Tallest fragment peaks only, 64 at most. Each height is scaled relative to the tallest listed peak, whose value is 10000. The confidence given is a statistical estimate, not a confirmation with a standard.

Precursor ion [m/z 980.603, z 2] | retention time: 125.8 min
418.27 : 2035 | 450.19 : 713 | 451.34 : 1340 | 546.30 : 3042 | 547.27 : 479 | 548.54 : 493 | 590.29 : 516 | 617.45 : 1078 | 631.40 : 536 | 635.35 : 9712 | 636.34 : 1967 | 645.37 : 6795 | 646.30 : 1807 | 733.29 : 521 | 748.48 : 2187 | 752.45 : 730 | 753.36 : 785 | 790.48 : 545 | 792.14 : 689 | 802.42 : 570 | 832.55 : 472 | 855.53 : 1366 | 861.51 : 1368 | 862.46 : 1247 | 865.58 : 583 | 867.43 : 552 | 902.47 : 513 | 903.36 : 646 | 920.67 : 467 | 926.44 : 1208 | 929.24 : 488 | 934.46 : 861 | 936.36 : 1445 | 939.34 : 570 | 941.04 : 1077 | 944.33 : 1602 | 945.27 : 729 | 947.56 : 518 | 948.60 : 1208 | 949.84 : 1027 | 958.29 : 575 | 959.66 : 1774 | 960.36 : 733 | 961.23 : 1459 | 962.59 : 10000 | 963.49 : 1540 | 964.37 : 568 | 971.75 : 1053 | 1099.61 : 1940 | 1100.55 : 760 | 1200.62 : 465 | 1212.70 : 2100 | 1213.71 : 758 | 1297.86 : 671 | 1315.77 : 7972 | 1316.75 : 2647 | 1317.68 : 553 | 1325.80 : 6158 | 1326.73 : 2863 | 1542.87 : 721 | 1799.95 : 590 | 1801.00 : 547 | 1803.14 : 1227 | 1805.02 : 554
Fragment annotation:
451.34: y1
635.35: y3
748.48: y4
861.51: y5
1315.77: y9
1542.87: y11
418.27: b1
546.30: b2
645.37: b3
855.53: b5
1099.61: b7
1212.70: b8
1325.80: b9
1200.62: y8-H2O
617.45: a3
971.75: p-H2O++
547.27: b2 M+1
636.34: y3 M+1
646.30: b3 M+1
1100.55: b7 M+1
1213.71: b8 M+1
1316.75: y9 M+1
1326.73: b9 M+1
Candidate: (tmtpro)-IQVPIEDILPSK(tmtpro) (confidence 99%)
Elemental formula: C78[13C]14H156N16[15N]4O25; Calculated mass: 1959.1902 Da; Bond coverage: 8 of 11; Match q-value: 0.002; Taxon: Homo sapiens; Measured neutral mass: 1959.191 Da; Stretches of unproven order: P4-I5, E6-D7, P10-S11

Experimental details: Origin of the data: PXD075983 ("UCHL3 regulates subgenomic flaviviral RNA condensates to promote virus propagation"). Sample origin: Homo sapiens. Sample conditions: strain: HEK293; material: streptavidin pulldown of cell lysate; extract: biotinylated proteins (BASU proximity labelling, streptavidin enrichment); mixed conditions: ZIKV sfRNA-BoxB or control RNA motif, Zika virus or mock infection. The peptides come from proteins digested with trypsin. Instrument = Q Exactive HF; fragmentation = CID. The fragment scans are low resolution (about ±0.5 m/z).